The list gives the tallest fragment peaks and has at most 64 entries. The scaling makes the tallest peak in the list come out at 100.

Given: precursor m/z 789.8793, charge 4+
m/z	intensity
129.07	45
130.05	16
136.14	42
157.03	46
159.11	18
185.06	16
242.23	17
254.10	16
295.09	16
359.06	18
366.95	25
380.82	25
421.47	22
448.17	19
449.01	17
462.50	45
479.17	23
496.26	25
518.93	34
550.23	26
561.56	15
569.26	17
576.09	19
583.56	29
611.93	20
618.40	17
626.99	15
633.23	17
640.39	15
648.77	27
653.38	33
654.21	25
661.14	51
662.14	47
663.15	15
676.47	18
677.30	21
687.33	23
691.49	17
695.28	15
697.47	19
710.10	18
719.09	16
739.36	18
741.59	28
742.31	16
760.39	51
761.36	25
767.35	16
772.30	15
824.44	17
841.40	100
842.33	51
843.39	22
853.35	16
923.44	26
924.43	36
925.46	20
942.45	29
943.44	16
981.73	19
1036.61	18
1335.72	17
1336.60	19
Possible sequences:
1. ALSDHHVYLEGTLLKPNM[Oxidation]VT[Phospho]PGHACTQK, 0.65
2. ALSDHHVYLEGT[Phospho]LLKPNM[Oxidation]VTPGHACTQK, 0.30
Positional isomers that this scan does not fully resolve.
Organism: Mus musculus; Neutral mass: 3155.488 Da
What each peak is, taking the likeliest candidate:
mz,ion
129.07,y1-H2O
136.14,imm. Y
157.03,a2
185.06,b2
254.10,b3-H2O
380.82,b7 2+
462.50,b8 2+
479.17,y4
496.26,a5
518.93,b9 2+
550.23,y5
583.56,b10 2+
611.93,b11 2+ or y16 3+
687.33,y6
719.09,b13 2+
742.31,b7-H2O
760.39,b7
761.36,b7 iso1
824.44,y8-NH3 or b22 3+
841.40,y8
842.33,y8 iso1
923.44,b8
924.43,y9-H3PO4 or y24 3+
1036.61,b9

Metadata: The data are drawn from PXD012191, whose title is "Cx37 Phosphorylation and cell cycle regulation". Organism(s): Mus musculus. Sample conditions: strain: iRin37-WT (rat insulinoma cell line); material: cells, immunoprecipitated Cx37 gel band; genotype: doxycycline-inducible wild type Cx37; time: 24 h doxycycline induction; extract: Cx37 immunoprecipitation, in-gel trypsin digest. Measured on Orbitrap Fusion Lumos. Expect fragment mass errors of up to 0.5 m/z.